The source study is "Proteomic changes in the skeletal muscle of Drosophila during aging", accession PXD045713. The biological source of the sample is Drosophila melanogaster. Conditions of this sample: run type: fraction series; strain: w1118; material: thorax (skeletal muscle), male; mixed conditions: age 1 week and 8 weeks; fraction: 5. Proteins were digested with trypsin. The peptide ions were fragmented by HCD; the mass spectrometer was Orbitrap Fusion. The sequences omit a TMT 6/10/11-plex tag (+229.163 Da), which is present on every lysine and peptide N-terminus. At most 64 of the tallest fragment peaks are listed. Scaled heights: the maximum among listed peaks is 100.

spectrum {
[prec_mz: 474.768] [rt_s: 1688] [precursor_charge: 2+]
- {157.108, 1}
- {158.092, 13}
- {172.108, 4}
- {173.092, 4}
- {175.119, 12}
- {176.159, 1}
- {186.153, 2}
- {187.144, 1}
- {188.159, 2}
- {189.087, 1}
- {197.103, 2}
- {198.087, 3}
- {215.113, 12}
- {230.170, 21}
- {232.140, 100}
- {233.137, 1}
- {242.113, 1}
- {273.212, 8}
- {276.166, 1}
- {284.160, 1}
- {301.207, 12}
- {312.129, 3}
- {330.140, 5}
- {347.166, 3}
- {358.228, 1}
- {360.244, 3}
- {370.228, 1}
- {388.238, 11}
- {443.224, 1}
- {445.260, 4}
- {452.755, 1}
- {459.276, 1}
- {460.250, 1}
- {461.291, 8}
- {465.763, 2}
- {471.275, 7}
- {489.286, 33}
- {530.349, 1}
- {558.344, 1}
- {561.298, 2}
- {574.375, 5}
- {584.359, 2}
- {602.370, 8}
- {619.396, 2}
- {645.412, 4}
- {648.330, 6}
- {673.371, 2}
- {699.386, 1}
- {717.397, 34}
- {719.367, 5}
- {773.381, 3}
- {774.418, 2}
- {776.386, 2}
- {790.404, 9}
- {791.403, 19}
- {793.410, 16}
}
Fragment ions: 157.108 y1-18, 158.092 y1-17, 175.119 y1, 189.087 internal-ST, 215.113 y2-17, 230.170 intact tag, 232.140 y2, 273.212 a1, 301.207 b1, 330.140 y3-17, 347.166 y3, 360.244 a2, 370.228 b2-18, 388.238 b2, 443.224 y4-17, 460.250 y4, 461.291 a3, 465.763 precursor-18(2+), 471.275 b3-18, 489.286 b3, 561.298 y5, 574.375 a4, 584.359 b4-18, 602.370 b4, 648.330 y6, 699.386 b5-18, 717.397 b5, 774.418 b6
Rank 1: ASTIDGR (99%)
Mods: only the fixed ones; Intensity explained: 76%; Protein match: Chloride intracellular channel Clic (Clic, Q9VY78); Location: 29-35; Protein's organism: Drosophila melanogaster; Order taken from the database: none